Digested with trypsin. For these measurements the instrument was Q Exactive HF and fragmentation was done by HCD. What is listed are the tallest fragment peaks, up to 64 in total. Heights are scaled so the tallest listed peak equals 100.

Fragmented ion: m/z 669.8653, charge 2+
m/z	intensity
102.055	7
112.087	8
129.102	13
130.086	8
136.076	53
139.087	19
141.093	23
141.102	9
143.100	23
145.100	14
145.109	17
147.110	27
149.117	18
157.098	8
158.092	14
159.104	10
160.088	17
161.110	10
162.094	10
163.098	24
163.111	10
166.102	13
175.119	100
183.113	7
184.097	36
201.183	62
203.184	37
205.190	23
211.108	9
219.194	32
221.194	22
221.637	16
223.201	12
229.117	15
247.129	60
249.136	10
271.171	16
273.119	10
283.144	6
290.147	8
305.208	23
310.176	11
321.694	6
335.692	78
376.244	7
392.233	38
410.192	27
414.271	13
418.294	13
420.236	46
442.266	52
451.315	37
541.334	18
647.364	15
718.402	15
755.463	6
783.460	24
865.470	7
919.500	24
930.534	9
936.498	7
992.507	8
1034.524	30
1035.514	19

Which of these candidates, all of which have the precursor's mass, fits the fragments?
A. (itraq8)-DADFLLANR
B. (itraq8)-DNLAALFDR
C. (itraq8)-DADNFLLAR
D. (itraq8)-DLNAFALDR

Candidate D: (itraq8)-DLNAFALDR. The b and y ions that match come to 3 for A, 6 for B, 3 for C and 8 for D.

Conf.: 0.99
Peak annotations:
* 112.087 = imm. R-NH3
* 158.092 = y1-NH3
* 175.119 = y1
* 273.119 = y2-NH3
* 290.147 = y2
* 420.236 = b1
* 647.364 = b3
* 718.402 = b4
* 865.470 = b5
* 919.500 = y8
* 936.498 = b6